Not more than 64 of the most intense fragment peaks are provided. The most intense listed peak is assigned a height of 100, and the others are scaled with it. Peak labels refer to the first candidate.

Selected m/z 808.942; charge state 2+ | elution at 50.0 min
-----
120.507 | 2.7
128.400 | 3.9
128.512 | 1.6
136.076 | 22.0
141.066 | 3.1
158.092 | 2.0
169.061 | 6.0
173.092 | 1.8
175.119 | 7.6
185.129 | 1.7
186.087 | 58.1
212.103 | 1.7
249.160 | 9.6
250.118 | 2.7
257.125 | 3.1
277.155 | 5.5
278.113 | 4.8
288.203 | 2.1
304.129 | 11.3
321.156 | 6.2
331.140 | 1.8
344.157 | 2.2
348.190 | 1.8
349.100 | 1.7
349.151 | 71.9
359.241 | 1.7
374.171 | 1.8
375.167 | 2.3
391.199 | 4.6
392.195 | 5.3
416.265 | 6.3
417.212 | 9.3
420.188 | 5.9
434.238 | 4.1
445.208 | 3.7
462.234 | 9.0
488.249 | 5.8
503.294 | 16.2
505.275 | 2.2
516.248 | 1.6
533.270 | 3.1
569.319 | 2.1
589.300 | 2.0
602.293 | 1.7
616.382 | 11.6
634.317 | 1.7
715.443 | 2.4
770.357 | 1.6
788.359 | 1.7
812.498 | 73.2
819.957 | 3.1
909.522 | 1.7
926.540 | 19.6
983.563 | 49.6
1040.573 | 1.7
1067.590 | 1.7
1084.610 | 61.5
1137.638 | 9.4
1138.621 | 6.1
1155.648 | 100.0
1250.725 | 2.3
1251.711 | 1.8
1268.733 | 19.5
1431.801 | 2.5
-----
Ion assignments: [(175.119, "y1"), (288.203, "y2"), (359.241, "y3"), (416.265, "y4"), (503.294, "y5"), (616.382, "y6"), (715.443, "y7"), (812.498, "y8"), (926.540, "y9"), (983.563, "y10"), (1084.610, "y11"), (1155.648, "y12"), (1268.733, "y13"), (1431.801, "y14"), (186.087, "b2"), (349.151, "b3"), (462.234, "b4"), (533.270, "b5"), (634.317, "b6"), (909.522, "y9-NH3"), (1067.590, "y11-NH3"), (1137.638, "y12-H2O"), (1138.621, "y12-NH3"), (569.319, "y12-H2O++"), (1250.725, "y13-H2O"), (1251.711, "y13-NH3"), (169.061, "b2-NH3"), (331.140, "b3-H2O"), (445.208, "b4-NH3"), (516.248, "b5-NH3"), (788.359, "b8-NH3"), (158.092, "a2"), (321.156, "a3"), (434.238, "a4"), (505.275, "a5"), (173.092, "internal-AT"), (185.129, "internal-IA"), (212.103, "internal-NP"), (249.160, "internal-YI-CO"), (250.118, "internal-NY-CO"), (277.155, "internal-YI"), (278.113, "internal-NY"), (344.157, "internal-ATGN"), (348.190, "internal-YIA"), (391.199, "internal-NYI"), (136.076, "imm(Y)")]
Likeliest peptide: ANYIATGNPVLSGAIR
Match confidence: very strong
Mods: none
Monoisotopic mass: 1615.8682 Da
Share of listed intensity explained: 90%
Measured neutral mass: 1615.869 Da
Residues whose order the peaks leave open: A1-N2

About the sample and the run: The origin of the sample is Maribacter sp. MAR_2009_72. Sample conditions: strain: MAR_2009_72 (DSM 29384); material: cells; medium: HaHa_100V with 0.3 g/L casamino acids; treatment: galactose; dose: 2 g/L; time: harvest at OD600 0.25. enzyme=trypsin. Instrument = Q Exactive HF; fragmentation = HCD.